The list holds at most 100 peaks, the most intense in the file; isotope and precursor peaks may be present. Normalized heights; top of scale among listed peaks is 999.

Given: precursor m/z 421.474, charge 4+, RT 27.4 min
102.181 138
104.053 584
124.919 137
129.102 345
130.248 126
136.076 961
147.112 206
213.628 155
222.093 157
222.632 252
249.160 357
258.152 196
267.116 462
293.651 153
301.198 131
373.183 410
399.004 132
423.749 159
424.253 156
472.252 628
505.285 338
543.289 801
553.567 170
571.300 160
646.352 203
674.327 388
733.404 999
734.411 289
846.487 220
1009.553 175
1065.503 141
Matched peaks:
147.112,y1
733.404,y6
846.487,y7
423.749,y7++
1009.553,y8
505.285,y8++
258.152,b2
373.183,b3
472.252,b4
543.289,b5
674.327,b6
129.102,y1-H2O
104.053,imm(M)
136.076,imm(Y)
424.253,y7++ isotope
734.411,y6 isotope
Putative peptide: TRDVAMYISKELEK
Conf.: very high, 99%
Elemental formula: C73H123N19O24S; Theoretical neutral mass: 1681.8709 Da; Matched intensity: 70%; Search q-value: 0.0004; From protein: Glutamate decarboxylase (CPZ25_017700, A0A4P9CDW7); Location: 350-363; Taxon: Eubacterium maltosivorans; Observed mass: 1681.867 Da; Residues whose order the peaks leave open: T1-R2, S9-E13

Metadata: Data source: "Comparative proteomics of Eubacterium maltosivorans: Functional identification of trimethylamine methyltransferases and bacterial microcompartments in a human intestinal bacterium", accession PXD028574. Origin (species): Eubacterium maltosivorans. Experimental condition: material: cells; medium: basal medium with 2.5 g/L peptone and 2.5 g/L yeast extract; treatment: betaine; dose: 20 mM; time: late exponential phase. The digest was prepared with trypsin. The spectra come from Orbitrap Exploris 480, and fragmentation was by HCD.